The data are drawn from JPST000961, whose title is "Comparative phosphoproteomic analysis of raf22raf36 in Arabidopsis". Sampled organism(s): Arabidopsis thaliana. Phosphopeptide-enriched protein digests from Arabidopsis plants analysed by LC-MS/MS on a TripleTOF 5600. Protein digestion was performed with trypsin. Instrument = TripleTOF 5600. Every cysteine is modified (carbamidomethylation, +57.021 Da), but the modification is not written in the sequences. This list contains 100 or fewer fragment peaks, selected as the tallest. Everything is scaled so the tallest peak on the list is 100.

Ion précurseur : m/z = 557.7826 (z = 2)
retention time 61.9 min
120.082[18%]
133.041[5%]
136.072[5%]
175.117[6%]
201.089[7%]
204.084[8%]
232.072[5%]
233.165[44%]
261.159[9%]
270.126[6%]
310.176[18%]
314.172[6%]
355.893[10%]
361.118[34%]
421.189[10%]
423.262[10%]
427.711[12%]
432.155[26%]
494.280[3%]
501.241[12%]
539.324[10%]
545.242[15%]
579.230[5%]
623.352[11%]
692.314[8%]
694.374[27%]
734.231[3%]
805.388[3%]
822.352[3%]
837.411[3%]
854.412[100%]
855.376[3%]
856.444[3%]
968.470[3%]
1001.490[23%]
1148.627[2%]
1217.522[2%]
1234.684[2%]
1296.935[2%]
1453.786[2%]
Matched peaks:
* 120.082 = imm(F)
* 201.089 = int(AE)
* 233.165 = a2
* 261.159 = b2
* 310.176 = y2
* 314.172 = int(EAI)
* 361.118 = int(CAE)
* 421.189 = b3
* 423.262 = y3
* 427.711 = y7++
* 432.155 = int(CAEA)
* 501.241 = y8++
* 623.352 = y5
* 692.314 = b6
* 694.374 = y6
* 805.388 = b7
* 854.412 = y7
* 968.470 = b8
* 1001.490 = y8
Likeliest peptide: LFCAEAIYK (confidence 99%)
Formula: C52H79N11O14S | Calculated monoisotopic mass: 1113.5529 Da | Error: -2.0 ppm | Matched intensity: 79% | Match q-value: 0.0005 | Protein match: Ribulose bisphosphate carboxylase large chain (rbcL, O03042) | Taxon: Arabidopsis thaliana | Specificity: one end was not made by the enzyme | Order taken from the database: E5-A6